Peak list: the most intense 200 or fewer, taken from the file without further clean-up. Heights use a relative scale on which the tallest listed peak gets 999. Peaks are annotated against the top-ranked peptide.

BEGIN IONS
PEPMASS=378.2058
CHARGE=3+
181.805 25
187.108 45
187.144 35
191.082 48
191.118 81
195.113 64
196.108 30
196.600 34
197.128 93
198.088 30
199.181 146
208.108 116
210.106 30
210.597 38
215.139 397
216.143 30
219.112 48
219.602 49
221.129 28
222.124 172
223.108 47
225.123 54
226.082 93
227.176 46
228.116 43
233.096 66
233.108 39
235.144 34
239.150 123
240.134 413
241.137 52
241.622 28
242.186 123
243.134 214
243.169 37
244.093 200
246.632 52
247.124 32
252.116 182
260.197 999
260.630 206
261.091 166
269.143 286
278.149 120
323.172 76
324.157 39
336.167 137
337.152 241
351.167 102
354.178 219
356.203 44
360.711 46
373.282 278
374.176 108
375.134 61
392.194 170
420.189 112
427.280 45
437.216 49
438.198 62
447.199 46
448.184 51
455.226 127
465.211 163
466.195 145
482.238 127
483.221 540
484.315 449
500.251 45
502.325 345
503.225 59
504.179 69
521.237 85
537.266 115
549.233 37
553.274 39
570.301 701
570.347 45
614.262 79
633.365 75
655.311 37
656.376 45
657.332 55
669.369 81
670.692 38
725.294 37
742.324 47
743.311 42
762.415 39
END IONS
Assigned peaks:
260.197: y2
373.282: y3
187.144: y3^2
502.325: y4
633.365: y5
762.415: y6
500.251: b4
437.216: b7^2
242.186: y2-H2O
243.169: y2-NH3
484.315: y4-H2O
239.150: b2-H2O
240.134: b2-NH3
354.178: b3-NH3
482.238: b4-H2O
483.221: b4-NH3
241.622: b4-H2O^2
614.262: b5-NH3
742.324: b6-H2O
743.311: b6-NH3
374.176: int MEI
375.134: int NEM
504.179: int NEME
241.137: b2-NH3 iso1
Interpretation: QKNEMEILK
Match probability: 0.99
PTMs: none
Matched intensity: 41%
Bonds covered: 5 of 8
Source protein: ARF guanine-nucleotide exchange factor 2 (GEA2, P39993)
Position in protein: 547-555
Residues whose order the peaks leave open: Q1-N3, L8-K9

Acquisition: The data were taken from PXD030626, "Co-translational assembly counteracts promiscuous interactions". The sample analysed here came from Saccharomyces cerevisiae. Sample details: material: affinity pull-down eluate. The proteins had been digested by trypsin. Spectra from Orbitrap Fusion Lumos. Note that fragments of known charge are reported as if singly charged.